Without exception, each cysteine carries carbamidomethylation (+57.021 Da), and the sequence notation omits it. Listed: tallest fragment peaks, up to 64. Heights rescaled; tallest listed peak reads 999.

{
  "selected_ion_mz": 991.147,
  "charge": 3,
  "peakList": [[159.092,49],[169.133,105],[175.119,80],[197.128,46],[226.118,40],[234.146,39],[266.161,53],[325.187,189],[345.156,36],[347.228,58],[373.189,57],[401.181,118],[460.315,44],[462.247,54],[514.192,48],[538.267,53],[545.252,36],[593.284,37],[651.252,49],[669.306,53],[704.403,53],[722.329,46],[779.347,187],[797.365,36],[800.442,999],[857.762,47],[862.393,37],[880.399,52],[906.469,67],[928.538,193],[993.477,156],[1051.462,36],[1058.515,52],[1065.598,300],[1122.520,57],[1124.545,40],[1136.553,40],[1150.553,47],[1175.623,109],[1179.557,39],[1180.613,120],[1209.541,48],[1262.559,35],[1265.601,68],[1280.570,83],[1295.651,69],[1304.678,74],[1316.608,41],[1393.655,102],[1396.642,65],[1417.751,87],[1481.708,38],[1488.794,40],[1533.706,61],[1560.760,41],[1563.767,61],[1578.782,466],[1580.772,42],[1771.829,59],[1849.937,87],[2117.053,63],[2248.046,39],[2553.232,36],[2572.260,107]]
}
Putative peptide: (pyro)-QAAFPVQMHESALPWDDHKPQITWR
Probability correct: 99%
Modifications: cyclisation to pyroglutamate on the N-terminus
Intensity explained: 71%
Backbone bonds with an ion: 15 of 24
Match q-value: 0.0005
Species: Cricetulus griseus
Residues the ladder does not order: Q1-F4, P5-M8, P20-I22, T23-W24
Peak assignments:
ion	m/z
y6	800.442
y12	1578.782
y8	1065.598
y7	928.538
int(PVQ)	325.187
int(PWDDHK)	779.347
b9	993.477
y9	1180.613
b4	401.181
int(PV-CO)	169.133
b13	1393.655
y15	1849.937
b12	1280.570
y1	175.119
y10	1295.651
a4	373.189
b10	1122.520
y3	462.247
int(HK)	266.161
y17^2	1058.515
int(PWDDH)	651.252
imm. W	159.092
b11	1209.541
int(PWDD)	514.192
int(PV)	197.128
int(PVQMHE)	722.329
y12-H2O	1560.760
a3	226.118
y19-NH3^2	1179.557
y11	1481.708
int(PVQMH)	593.284
y21-H2O	2553.232
b12-H2O	1262.559

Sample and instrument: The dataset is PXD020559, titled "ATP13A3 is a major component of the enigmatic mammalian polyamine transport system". The sample derives from Cricetulus griseus. Experimental condition: strain: CHO cells; material: cells; extract: membrane fraction. Digestion: trypsin. Instrument = Q Exactive HF. Charge deconvolution was applied to those fragments whose charge was readable.